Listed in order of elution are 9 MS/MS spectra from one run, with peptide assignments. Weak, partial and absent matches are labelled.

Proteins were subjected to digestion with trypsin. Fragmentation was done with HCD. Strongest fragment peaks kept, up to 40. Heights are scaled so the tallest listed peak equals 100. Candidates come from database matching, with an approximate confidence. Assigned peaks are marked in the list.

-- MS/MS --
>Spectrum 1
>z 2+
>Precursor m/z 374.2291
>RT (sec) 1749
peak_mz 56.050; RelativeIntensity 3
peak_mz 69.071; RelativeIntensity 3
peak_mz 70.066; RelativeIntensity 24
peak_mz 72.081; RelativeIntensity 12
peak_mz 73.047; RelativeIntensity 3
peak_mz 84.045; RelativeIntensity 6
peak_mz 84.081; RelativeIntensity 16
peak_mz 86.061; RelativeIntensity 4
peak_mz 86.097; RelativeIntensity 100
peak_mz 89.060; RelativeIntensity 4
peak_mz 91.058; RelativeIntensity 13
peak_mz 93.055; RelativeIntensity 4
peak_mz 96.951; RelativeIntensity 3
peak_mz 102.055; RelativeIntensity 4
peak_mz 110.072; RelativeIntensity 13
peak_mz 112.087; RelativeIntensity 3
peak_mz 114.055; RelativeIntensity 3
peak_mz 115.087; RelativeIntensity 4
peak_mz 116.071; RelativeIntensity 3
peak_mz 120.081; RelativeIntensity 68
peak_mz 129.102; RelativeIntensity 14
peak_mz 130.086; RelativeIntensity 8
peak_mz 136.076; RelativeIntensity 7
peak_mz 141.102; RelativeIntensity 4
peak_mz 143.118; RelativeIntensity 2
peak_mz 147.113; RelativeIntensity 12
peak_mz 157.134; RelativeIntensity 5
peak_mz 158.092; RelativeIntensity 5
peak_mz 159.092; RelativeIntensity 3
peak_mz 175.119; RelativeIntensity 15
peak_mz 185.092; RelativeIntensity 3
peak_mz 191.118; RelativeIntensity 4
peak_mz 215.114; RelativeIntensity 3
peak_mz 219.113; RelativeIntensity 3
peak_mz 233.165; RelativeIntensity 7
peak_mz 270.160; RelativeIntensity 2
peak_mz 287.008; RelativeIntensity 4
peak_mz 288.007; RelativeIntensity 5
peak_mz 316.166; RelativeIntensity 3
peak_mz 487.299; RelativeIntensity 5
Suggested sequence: no peptide assigned

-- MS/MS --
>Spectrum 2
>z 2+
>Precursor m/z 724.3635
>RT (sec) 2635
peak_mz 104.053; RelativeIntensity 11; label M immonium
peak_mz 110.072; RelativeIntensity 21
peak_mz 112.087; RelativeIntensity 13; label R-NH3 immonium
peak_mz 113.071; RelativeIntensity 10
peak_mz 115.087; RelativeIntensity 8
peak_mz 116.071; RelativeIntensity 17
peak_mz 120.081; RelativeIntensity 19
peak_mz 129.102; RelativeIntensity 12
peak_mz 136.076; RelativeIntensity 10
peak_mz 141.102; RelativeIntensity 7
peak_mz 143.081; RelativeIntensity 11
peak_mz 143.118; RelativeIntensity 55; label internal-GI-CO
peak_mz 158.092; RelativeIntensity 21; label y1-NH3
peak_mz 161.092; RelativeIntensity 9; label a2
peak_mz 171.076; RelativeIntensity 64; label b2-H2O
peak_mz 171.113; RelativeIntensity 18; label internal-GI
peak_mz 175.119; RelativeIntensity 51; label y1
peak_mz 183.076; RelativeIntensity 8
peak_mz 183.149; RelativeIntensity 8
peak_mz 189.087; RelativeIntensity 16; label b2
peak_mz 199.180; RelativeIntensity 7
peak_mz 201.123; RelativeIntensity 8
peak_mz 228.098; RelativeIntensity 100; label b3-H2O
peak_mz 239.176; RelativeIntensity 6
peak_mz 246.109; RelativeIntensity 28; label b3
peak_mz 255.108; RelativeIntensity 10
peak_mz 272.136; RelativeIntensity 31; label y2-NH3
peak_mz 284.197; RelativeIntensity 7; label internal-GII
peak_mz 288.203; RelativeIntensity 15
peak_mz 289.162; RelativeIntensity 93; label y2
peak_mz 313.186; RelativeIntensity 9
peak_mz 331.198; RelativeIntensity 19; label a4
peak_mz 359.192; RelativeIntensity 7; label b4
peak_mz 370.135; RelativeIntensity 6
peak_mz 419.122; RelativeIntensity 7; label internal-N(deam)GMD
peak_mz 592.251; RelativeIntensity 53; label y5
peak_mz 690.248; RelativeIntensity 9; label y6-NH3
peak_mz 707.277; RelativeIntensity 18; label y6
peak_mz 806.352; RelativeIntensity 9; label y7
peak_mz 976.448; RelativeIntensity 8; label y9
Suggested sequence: STGIIGIVN(deam)GMDNR
Chance of being right: 99%
Next best: nothing close
Calculated monoisotopic mass: 1446.7137 Da | Error: -0.8 ppm | Bonds covered: 9 of 13 | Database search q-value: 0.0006 | Order taken from the database: S1-T2, G6-I7, G10-D12

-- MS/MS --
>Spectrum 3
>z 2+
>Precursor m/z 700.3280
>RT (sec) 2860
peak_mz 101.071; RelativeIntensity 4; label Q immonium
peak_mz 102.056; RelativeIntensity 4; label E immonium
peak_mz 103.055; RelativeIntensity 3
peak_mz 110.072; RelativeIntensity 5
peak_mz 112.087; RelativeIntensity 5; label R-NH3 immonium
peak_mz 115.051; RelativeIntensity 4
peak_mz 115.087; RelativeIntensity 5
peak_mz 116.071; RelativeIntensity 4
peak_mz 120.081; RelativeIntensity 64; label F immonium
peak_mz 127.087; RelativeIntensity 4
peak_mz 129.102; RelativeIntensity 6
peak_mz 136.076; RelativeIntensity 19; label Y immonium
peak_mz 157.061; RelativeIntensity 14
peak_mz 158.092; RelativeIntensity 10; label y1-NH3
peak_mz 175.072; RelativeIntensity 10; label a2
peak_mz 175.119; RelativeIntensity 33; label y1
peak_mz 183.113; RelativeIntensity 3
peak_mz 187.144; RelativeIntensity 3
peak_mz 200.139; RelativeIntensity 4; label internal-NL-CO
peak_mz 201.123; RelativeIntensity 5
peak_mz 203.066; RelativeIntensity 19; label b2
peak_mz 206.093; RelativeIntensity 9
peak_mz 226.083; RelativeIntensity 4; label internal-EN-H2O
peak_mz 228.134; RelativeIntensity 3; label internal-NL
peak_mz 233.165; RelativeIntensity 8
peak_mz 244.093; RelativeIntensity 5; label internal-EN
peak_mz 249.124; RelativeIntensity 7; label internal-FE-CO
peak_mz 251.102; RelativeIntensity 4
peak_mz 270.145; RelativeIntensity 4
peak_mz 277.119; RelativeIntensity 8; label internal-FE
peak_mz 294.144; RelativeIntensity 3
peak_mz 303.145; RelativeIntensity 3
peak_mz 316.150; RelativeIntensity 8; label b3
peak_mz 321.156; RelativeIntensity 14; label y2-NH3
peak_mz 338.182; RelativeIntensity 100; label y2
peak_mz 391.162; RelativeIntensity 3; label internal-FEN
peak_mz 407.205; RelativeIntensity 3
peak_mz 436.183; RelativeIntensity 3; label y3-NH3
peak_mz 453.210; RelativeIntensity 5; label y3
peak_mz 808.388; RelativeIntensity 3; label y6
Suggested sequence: SDLFENLQN(deam)YR
Chance of being right: 99%
Next best: nothing close
Calculated monoisotopic mass: 1398.6416 Da | Error: -0.1 ppm | Bonds covered: 6 of 10 | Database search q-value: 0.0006 | Order taken from the database: S1-D2, F4-E5, N6-Q8

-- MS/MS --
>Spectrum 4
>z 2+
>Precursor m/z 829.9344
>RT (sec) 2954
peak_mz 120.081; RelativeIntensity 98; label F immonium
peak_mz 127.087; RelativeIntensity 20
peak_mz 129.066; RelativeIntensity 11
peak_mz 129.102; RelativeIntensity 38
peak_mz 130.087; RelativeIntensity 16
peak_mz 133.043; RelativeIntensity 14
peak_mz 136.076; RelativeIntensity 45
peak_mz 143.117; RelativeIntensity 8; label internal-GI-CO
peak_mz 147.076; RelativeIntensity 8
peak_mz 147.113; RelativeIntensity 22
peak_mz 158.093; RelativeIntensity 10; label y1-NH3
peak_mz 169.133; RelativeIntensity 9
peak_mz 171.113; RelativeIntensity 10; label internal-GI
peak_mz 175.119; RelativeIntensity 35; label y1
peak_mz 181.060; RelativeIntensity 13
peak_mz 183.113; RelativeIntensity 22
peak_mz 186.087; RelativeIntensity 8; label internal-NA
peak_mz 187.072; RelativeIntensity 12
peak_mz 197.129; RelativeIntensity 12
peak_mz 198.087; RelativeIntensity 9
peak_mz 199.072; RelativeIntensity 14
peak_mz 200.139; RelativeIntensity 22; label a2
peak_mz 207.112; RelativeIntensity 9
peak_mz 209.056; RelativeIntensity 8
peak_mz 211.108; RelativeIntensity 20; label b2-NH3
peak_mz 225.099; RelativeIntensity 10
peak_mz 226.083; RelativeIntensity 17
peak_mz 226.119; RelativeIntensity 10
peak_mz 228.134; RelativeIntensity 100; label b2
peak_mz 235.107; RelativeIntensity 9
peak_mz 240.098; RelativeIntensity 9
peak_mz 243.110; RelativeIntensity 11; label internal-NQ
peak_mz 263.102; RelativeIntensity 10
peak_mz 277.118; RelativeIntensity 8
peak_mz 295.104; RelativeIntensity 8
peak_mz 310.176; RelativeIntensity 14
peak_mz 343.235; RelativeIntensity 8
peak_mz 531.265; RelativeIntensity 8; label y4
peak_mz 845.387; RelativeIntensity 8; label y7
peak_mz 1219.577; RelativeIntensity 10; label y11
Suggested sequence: LNLVGFGINAENNQR
Chance of being right: 70%
Next best: nothing close

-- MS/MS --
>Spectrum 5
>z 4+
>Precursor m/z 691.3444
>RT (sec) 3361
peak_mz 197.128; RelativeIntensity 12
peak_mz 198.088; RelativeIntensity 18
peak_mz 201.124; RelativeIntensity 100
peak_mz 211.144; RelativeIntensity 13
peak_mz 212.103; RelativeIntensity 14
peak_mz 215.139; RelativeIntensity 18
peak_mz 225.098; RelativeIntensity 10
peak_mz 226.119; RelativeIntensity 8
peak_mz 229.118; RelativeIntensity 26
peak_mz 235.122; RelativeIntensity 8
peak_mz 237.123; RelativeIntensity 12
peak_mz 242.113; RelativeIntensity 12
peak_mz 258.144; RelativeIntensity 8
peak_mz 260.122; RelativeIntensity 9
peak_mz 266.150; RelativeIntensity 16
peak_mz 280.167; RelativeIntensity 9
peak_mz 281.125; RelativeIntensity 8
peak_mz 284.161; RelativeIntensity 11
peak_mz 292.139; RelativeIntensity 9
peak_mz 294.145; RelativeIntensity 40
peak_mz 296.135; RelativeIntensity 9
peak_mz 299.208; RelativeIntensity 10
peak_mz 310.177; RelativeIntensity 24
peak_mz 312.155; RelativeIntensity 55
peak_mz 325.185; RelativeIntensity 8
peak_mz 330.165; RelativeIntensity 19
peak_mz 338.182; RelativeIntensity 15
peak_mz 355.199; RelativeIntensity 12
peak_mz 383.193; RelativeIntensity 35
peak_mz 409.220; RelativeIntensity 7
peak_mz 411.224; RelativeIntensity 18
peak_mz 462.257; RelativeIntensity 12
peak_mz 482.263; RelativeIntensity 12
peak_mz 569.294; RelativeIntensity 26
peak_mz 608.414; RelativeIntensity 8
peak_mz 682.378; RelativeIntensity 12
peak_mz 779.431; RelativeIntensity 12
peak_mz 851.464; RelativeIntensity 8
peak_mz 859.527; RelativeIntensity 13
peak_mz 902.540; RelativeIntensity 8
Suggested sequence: no confident match

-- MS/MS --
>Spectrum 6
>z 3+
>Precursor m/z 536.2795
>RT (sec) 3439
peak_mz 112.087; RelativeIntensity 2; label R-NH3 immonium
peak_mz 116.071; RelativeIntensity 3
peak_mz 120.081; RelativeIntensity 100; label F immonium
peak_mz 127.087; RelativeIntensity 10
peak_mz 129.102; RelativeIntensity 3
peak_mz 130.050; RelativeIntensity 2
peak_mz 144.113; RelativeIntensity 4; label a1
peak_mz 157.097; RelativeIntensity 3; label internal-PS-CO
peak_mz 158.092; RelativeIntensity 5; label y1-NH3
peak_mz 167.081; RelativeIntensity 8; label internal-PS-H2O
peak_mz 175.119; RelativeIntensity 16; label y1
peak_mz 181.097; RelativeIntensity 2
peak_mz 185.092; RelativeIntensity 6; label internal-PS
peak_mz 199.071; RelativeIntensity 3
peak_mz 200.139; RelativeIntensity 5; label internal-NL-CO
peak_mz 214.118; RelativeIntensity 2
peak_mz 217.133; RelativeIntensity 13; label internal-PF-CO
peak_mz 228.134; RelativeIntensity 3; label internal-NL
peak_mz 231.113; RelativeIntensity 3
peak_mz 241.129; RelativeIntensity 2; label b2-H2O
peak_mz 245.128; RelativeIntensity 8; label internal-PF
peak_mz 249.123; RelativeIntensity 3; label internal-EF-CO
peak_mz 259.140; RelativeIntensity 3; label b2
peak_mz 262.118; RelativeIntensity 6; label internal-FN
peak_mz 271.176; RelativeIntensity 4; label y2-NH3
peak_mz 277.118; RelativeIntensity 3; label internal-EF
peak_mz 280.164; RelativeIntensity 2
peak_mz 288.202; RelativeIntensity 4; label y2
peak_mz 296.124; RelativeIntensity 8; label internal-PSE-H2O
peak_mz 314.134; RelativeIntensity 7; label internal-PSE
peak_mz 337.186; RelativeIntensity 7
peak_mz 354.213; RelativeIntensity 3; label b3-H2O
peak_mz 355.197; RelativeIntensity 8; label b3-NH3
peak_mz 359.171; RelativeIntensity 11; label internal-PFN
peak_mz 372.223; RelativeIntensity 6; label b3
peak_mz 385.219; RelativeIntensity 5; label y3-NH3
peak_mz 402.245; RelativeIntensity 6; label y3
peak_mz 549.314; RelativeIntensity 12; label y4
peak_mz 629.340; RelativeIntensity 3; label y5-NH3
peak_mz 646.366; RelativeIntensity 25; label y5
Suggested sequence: (carb)-KSLPSEFEPFNLR
Chance of being right: 50%
Next best: K(carb)SLPSEFEPFNLR, probability 40%

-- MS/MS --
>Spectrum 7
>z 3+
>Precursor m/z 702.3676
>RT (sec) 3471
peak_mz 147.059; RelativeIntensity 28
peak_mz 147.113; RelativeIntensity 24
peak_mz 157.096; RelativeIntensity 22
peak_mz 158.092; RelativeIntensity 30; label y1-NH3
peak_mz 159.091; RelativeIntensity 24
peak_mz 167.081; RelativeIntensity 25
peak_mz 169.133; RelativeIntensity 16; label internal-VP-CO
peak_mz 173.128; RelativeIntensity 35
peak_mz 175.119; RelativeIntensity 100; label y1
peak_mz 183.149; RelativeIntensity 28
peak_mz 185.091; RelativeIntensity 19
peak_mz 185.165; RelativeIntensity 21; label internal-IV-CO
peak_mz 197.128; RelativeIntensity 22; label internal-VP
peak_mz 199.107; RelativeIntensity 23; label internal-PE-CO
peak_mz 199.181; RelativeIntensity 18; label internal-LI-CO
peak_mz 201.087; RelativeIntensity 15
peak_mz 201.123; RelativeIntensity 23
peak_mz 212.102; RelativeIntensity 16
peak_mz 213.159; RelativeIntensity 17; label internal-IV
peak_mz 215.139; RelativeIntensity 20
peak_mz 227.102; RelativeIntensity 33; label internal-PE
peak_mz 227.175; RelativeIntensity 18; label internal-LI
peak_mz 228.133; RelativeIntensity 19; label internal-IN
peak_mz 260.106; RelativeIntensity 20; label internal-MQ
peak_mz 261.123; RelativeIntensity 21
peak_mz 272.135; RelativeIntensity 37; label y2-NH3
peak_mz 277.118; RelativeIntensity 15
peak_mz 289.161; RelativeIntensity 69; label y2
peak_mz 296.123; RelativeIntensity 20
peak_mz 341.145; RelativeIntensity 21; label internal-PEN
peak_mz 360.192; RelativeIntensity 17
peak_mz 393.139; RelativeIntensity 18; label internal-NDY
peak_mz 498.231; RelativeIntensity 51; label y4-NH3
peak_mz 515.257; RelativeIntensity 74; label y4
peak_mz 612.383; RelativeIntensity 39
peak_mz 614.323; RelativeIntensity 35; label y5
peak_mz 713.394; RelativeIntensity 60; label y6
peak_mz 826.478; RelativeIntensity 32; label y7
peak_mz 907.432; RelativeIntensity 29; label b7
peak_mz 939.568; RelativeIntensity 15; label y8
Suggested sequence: KINDYC(pam)VMQLIVVPENR
Chance of being right: 35%
Next best: KLNDYC(pam)VMQLIVVPENR, probability 35%

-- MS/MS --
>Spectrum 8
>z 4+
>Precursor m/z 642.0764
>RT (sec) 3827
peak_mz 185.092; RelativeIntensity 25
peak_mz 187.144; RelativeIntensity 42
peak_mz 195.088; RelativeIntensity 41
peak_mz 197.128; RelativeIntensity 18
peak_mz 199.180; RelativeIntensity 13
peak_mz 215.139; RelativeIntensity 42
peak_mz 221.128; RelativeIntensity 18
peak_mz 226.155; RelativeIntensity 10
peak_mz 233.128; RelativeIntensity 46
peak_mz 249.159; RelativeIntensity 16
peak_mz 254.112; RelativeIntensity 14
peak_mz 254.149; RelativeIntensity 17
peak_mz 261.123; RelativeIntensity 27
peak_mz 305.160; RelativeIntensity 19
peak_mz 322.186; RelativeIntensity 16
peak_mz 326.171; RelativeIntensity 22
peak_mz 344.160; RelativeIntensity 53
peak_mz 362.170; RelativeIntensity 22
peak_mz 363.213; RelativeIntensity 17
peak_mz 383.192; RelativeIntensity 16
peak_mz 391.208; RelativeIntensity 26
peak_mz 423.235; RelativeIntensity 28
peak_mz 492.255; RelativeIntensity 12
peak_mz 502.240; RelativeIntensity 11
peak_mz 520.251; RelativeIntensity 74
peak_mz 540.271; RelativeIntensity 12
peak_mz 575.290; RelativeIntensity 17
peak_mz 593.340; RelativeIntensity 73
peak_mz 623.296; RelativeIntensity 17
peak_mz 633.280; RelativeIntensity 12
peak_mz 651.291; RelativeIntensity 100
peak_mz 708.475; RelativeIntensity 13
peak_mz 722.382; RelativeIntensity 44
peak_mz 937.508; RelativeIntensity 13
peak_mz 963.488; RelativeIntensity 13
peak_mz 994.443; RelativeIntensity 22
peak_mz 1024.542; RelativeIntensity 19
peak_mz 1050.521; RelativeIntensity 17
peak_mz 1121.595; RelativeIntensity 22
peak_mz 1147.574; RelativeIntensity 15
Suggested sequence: none found

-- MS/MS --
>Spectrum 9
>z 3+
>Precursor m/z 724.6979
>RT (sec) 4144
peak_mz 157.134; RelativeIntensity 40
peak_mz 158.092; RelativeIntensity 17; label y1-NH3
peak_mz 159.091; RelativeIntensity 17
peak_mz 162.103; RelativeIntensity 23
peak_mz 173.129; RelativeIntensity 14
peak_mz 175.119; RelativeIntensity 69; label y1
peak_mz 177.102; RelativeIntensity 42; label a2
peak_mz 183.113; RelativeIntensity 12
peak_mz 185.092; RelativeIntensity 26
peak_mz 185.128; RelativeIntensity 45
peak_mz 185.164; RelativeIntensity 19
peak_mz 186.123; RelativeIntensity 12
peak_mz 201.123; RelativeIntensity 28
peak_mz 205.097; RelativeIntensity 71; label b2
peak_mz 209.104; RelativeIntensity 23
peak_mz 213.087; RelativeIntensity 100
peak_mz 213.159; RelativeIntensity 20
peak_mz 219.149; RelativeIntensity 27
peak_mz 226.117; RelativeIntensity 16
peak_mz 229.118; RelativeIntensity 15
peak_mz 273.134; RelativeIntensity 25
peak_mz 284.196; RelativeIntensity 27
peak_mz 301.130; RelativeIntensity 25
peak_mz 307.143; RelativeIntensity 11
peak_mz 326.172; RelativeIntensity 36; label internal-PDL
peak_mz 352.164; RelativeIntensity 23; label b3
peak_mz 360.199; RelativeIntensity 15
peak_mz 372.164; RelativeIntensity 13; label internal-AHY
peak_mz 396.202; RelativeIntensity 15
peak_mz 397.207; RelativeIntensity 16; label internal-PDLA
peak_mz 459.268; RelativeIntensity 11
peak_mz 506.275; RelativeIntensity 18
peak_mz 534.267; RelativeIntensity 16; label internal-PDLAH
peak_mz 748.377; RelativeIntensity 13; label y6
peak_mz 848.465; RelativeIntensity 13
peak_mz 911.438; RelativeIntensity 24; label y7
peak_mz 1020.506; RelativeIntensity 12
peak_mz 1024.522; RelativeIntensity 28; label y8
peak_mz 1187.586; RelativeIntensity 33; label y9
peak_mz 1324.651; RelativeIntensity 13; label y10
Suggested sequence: FGFVPDLAHYLYTNNMLR selected as M+1
Chance of being right: 90%
Next best: nothing close
Calculated monoisotopic mass: 2170.0670 Da | Bonds covered: 8 of 17 | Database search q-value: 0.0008 | Order taken from the database: F1-G2, V4-A8, T13-L17